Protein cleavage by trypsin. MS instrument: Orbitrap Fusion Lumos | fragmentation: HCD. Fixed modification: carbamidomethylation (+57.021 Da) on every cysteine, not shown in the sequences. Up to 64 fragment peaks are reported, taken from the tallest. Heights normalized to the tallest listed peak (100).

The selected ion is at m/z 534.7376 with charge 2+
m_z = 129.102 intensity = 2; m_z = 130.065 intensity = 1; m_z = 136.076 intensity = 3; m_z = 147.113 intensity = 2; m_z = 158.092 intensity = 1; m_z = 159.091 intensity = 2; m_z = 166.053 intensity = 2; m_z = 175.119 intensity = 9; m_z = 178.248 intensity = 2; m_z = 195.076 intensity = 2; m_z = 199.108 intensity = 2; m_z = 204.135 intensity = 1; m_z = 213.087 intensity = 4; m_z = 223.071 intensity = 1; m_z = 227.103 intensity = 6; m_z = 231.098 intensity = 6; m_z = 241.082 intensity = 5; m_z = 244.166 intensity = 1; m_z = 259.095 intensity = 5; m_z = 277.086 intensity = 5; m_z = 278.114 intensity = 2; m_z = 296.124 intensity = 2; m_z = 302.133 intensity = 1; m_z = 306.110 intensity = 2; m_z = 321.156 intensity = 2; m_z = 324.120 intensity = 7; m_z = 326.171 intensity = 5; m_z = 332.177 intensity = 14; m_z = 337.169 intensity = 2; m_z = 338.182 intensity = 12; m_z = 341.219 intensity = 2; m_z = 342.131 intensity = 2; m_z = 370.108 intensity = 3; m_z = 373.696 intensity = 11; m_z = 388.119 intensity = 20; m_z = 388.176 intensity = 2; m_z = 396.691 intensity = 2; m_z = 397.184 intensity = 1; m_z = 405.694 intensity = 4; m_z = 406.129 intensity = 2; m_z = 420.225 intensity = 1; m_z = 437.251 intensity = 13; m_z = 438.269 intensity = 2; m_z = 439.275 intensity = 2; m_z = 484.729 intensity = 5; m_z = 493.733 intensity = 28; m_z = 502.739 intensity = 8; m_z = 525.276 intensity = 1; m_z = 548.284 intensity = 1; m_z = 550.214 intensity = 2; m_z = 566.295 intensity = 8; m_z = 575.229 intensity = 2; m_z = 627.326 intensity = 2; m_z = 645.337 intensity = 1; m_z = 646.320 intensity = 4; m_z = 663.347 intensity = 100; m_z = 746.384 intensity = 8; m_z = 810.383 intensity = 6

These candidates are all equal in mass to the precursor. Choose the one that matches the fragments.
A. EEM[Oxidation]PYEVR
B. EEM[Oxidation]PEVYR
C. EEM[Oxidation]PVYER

B, which is EEM[Oxidation]PEVYR. A count of matched b and y ions gives 8 for A, 10 for B and 8 for C.

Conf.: 99%
Ion assignments:
imm. Y	136.08
y1-NH3	158.09
y1	175.12
internal PE-CO	199.11
internal PE	227.10
a2	231.10
b2-H2O	241.08
b2	259.10
internal EM[Oxidation]	277.09
y2-NH3	321.16
internal PEV	326.17
y5 2+	332.18
y2	338.18
b3-CH4SO	342.13
y6-CH4SO 2+	373.70
b3-H2O	388.12
y6-H2O 2+	396.69
y6-NH3 2+	397.18
y6 2+	405.69
b3	406.13
y3-NH3	420.23
y3	437.25
prec-CH4SO 2+	502.74
y4-H2O	548.28
y4	566.30
y5-H2O	645.34
y5-NH3	646.32
y5	663.35
y6-CH4SO	746.38
y6	810.38